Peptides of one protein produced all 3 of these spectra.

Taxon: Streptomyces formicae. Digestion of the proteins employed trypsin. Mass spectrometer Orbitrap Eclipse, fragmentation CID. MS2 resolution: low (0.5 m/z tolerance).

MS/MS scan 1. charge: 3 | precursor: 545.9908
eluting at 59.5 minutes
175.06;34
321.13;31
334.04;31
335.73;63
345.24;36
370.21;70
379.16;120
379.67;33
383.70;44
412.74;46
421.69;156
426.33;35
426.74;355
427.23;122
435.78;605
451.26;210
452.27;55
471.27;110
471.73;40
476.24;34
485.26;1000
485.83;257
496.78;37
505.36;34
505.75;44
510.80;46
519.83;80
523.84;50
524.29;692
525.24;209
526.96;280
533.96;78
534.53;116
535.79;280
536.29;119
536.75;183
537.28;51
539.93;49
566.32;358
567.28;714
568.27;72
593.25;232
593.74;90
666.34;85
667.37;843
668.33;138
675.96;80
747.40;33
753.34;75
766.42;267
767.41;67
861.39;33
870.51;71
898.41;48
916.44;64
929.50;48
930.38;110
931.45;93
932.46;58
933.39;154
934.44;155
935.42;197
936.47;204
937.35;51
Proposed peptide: (tmtpro)-HLDSIVTDK(tmtpro), confident, 99%
Marked peaks: b3++ = 335.73; b4++ = 379.16; y4++ = 383.70; b5-H2O++ = 426.74; b5++ = 435.78; y1 = 451.26; y1 iso1 = 452.27; b6++ = 485.26; b7-H2O++ = 526.96; b7++ = 535.79; y2 = 566.32; b8++ = 593.25; y3 = 667.37; y3 iso1 = 668.33; y4 = 766.42; y4 iso1 = 767.41; b5 = 870.51

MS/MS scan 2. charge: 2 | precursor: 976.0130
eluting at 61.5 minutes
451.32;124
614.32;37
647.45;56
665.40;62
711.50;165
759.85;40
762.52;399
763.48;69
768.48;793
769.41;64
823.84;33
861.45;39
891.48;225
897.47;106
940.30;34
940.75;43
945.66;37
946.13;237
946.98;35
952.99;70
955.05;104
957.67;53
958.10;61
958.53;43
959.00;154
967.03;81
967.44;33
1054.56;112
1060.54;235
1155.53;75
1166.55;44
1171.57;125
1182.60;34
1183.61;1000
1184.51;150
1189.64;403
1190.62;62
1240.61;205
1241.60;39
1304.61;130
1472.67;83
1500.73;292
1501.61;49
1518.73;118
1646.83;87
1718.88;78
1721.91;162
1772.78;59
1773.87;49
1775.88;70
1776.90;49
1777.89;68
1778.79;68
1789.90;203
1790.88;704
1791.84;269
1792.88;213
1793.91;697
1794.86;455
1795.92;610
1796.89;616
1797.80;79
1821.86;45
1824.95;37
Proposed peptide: (tmtpro)-WRDEYEGPYK(tmtpro), confident, 99%
Marked peaks: y1 = 451.32; y2 = 614.32; b2 = 647.45; y3 = 711.50; b3 = 762.52; b3 iso1 = 763.48; y4 = 768.48; y4 iso1 = 769.41; b4 = 891.48; y5 = 897.47; prec-H2O++ = 967.03; b5 = 1054.56; y6 = 1060.54; a6 = 1155.53; b6-NH3 = 1166.55; y7-H2O = 1171.57; b6 = 1183.61; b6 iso1 = 1184.51; y7 = 1189.64; y7 iso1 = 1190.62; b7 = 1240.61; b7 iso1 = 1241.60; y8 = 1304.61; a9 = 1472.67; b9 = 1500.73; b9 iso1 = 1501.61

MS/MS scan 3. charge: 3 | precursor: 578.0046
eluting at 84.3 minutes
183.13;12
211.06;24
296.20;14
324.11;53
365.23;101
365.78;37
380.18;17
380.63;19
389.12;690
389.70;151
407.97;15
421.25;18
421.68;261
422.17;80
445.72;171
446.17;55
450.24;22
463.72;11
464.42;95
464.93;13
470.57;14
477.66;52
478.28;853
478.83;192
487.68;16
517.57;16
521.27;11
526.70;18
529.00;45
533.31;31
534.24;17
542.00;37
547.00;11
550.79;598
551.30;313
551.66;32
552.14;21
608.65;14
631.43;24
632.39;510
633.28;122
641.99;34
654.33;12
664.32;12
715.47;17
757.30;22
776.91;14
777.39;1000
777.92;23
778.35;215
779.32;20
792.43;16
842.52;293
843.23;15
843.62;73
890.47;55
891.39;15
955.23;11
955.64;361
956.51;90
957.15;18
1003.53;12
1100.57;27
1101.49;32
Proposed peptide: (tmtpro)-EVVPIIPETFQR, confident, 99%
Marked peaks: b4++ = 365.23; y6++ = 389.12; b5++ = 421.68; y7++ = 445.72; y3 = 450.24; b6++ = 478.28; y9-H2O++ = 542.00; y9++ = 550.79; y4 = 551.30; b3 = 632.39; b3 iso1 = 633.28; b9++ = 641.99; y6 = 777.39; b5 = 842.52; y7 = 890.47; y7 iso1 = 891.39; b6 = 955.64; b6 iso1 = 956.51; y8 = 1003.53; y9 = 1100.57

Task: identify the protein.
ABC transport protein BldKB (KY5_5222c, A0A291QEL2).

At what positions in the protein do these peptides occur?
WRDEYEGPYK (187-196), HLDSIVTDK (199-207), EVVPIIPETFQR (553-564).

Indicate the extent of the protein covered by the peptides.
They account for 31 of the protein's 594 residues (5%).